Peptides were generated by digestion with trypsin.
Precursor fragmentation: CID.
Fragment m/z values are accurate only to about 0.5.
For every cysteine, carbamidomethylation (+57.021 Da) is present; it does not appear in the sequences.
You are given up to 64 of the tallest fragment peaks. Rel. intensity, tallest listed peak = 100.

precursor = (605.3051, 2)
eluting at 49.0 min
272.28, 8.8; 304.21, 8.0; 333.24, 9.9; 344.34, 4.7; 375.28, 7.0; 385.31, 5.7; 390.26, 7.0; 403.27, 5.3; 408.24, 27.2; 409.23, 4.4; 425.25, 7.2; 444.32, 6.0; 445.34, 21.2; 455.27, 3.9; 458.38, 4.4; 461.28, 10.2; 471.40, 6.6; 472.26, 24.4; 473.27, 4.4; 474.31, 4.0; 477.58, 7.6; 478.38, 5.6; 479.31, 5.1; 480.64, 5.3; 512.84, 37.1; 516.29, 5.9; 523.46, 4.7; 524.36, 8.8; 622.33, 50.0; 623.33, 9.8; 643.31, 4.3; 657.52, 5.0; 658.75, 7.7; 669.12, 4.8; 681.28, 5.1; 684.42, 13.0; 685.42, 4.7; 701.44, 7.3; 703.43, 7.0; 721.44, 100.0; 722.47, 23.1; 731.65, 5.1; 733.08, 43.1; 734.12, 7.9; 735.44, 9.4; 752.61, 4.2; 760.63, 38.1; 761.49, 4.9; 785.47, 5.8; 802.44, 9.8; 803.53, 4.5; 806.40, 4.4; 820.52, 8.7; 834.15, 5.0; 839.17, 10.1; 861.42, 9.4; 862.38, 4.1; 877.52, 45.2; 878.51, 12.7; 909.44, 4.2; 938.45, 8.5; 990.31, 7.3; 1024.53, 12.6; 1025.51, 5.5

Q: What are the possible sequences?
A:
  NAM[+15.9949]GVVLTGM[+15.9949]GK, firm

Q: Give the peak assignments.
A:
- b3 or y3-H2O, 333.24
- y4, 408.24
- y4 isotope, 409.23
- a5, 461.28
- b5-NH3, 472.26
- b5-NH3 isotope, 473.27
- y10²⁺, 512.84
- y6, 622.33
- y6 isotope, 623.33
- b7-NH3, 684.42
- b7-NH3 isotope, 685.42
- b7, 701.44
- y7-H2O, 703.43
- y7, 721.44
- y7 isotope, 722.47
- b8-NH3, 785.47
- b8, 802.44
- y8, 820.52
- y9, 877.52
- y9 isotope, 878.51
- y10, 1024.53
- y10 isotope, 1025.51

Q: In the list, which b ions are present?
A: b7 and b8.

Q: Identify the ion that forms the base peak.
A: m/z 721.44 represents y7, namely the last 7 residues (VLTGMGK), charge 1+.